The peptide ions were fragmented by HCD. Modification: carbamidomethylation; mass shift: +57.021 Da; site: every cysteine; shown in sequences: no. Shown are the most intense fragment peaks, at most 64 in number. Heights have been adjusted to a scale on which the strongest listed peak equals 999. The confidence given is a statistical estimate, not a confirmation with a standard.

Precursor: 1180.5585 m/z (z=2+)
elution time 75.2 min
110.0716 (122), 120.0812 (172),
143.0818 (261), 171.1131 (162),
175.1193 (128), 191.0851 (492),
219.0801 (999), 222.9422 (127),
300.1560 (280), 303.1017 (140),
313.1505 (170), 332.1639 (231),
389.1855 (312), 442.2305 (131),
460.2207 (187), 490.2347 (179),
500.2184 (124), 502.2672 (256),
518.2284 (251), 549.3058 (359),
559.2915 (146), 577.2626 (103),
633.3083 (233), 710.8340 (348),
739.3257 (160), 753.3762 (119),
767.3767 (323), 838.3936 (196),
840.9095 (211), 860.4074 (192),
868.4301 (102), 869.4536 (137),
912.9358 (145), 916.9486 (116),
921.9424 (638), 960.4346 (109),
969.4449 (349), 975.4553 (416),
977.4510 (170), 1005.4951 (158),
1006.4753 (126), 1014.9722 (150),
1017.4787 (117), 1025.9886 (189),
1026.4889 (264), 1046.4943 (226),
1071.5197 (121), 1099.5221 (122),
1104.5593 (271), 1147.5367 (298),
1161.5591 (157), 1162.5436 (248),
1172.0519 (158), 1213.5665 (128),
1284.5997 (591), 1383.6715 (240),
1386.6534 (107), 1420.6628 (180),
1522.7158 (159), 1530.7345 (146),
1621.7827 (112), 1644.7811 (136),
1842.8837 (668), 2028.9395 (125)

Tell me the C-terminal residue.
That is glycine (G).

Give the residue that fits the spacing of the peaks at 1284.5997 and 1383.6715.
Here the gap is 99.0718, a match for valine (V) with its residue mass of 99.0684.

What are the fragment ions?
110.07: immonium H, 120.08: immonium F, 171.11: int. IG, 191.09: a2, 219.08: b2, 300.16: int. IGE, 313.15: int. PTN, 332.16: b3, 389.19: b4, 460.22: int. PTNF, 490.23: a5, 500.22: b5-H2O, 518.23: b5, 559.29: int. PTNFV, 577.26: y6-H2O, 739.33: y8, 838.39: y9, 912.94: y18-H2O++, 921.94: y18++, 960.43: b19-H2O++, 969.44: b19++, 975.46: y10, 1014.97: y20++, 1017.48: b20-NH3++, 1025.99: b20++, 1026.49: b20++ 13C, 1046.49: y11, 1071.52: y21++, 1099.52: b21++, 1147.54: y12, 1213.57: b11, 1284.60: y13, 1383.67: y14, 1522.72: b14, 1530.73: y15, 1621.78: b15, 1644.78: y16, 1842.88: y18, 2028.94: y20

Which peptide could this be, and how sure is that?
{"SMIGEPTNFVHTAHVGSGDLFSG": "99%"}